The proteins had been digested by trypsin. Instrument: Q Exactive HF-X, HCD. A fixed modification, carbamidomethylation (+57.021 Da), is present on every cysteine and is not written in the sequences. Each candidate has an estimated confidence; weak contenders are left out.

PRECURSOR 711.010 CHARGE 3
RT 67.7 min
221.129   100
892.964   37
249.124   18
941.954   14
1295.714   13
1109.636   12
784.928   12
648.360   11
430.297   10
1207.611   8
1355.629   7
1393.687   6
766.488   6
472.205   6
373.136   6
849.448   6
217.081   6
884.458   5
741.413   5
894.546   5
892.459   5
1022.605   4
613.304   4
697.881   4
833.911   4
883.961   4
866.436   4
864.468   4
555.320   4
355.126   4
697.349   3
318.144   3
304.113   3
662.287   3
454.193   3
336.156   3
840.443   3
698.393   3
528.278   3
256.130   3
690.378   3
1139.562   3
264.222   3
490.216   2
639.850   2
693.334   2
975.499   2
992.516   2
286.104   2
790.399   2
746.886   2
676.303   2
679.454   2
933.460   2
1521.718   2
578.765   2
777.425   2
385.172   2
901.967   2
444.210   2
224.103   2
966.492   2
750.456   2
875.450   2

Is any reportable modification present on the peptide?
Yes, as follows: a heavy SILAC label on R14, phosphorylation on S16 and a SILAC label on K18.

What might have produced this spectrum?
TFSESSVWSQQSSR(+6.02)PS(+79.97)LK(+4.03)
Posterior probability: 90%
Runners-up: TFSESSVWSQQSS(+79.97)R(+6.02)PSLK(+4.03) (confidence 5%)
Localization is not certain.

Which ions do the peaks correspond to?
y2	264.222
y4	528.278
y6	777.425
y7	864.468
y8	992.516
y10	1207.611
y11	1393.687
y11(2+)	697.349
y12(2+)	746.886
y13(2+)	790.399
y14(2+)	833.911
y16(2+)	941.954
b2	249.124
b3	336.156
y4-98	430.297
y4-17(2+)	256.130
y6-98	679.454
y7-98	766.488
y8-98	894.546
y8-17	975.499
y9-98	1022.605
y10-98	1109.636
y10-98(2+)	555.320
y11-98	1295.714
y11-98(2+)	648.360
y13-98(2+)	741.413
y14-98(2+)	784.928
y15-98(2+)	849.448
y16-98(2+)	892.964
y17-98(2+)	966.492
b3-18	318.144
a2	221.129
internal-SE	217.081
internal-SES-18	286.104
internal-SES	304.113

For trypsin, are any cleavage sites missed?
No missed sites.

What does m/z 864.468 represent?
The peak at m/z 864.468 is y7: the last 7 residues (SSRPSLK), charge 1+.

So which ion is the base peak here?
The signal at m/z 221.129 is annotated a2: the first 2 residues (TF), charge 1+, minus CO.